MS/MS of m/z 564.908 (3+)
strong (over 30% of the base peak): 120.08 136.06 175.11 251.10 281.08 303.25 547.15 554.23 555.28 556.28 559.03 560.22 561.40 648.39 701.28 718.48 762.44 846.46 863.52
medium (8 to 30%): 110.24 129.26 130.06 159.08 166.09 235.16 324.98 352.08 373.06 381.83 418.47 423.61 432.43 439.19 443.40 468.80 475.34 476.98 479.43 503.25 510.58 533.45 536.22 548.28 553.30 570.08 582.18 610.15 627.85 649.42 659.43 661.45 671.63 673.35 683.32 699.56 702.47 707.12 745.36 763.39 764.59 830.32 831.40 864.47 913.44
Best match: [Formyl]-HDASDFETNTEDKR
Match confidence: 80%
Measured neutral mass: 1691.702 Da
Matched peaks:
110.24: immonium H
120.08: immonium F
166.09: b1
175.11: y1
281.08: b2
303.25: y2
352.08: b3
381.83: y6^2+
432.43: y7^2+
439.19: b4
536.22: b5-H2O
547.15: y4
548.28: y4 iso1
554.23: b5
555.28: b5 iso1
559.03: p-H2O^3+
627.85: y10^2+
648.39: y5
649.42: y5 iso1
671.63: y11^2+
701.28: b6
702.47: b6 iso1
707.12: y12^2+
745.36: y6-NH3
762.44: y6
763.39: y6 iso1
830.32: b7
831.40: b7 iso1
863.52: y7
864.47: y7 iso1

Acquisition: The protease used was trypsin. Fragmentation: HCD; instrument: Orbitrap Fusion. Fragment m/z values are accurate only to about 0.5.